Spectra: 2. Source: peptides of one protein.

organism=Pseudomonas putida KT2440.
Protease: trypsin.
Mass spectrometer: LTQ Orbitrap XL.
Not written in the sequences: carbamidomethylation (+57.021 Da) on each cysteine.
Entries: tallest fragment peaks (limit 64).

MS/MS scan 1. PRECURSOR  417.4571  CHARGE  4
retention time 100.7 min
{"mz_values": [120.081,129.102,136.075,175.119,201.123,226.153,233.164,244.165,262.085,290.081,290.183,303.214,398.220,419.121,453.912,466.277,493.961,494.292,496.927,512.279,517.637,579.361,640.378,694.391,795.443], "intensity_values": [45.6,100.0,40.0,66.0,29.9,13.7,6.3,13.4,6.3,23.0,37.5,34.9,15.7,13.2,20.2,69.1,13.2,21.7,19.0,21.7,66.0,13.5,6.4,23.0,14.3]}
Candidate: CEEPKDLTDLYKR
Estimated confidence: near certain
Assignments: y1 (175.119), y2 (303.214), y3 (466.277), y4 (579.361), y4^2 (290.183), y5 (694.391), y6 (795.443), y6^2 (398.220), y8^2 (512.279), b2 (290.081), b3 (419.121), a2 (262.085), internal PK (226.153), imm(Y) (136.075)

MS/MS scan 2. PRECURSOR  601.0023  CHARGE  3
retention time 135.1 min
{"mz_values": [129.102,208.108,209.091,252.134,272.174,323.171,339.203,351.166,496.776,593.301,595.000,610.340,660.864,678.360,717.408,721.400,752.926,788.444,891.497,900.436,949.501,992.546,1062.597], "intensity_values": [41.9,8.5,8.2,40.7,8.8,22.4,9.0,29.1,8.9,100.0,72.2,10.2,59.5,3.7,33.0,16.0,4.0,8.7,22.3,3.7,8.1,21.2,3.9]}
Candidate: QPAALTNLTGLKPTYGR
Estimated confidence: near certain
Assignments: y5 (593.301), y6 (721.400), y8 (891.497), y9 (992.546), y9^2 (496.776), y11^2 (610.340), y12^2 (660.864), y13^2 (717.408), y14^2 (752.926), y15^2 (788.444), b2-18 (208.108), b2-17 (209.091), b4-17 (351.166), b7-18 (678.360), b10-18 (949.501), b11-18 (1062.597), prec-18^3 (595.000)

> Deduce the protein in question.
Glutamyl-tRNA(Gln) amidotransferase subunit A (gatA, Q88PB9).

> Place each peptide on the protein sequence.
QPAALTNLTGLKPTYGR (178-194), CEEPKDLTDLYKR (330-342).

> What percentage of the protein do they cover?
30 of its 483 residues (6%).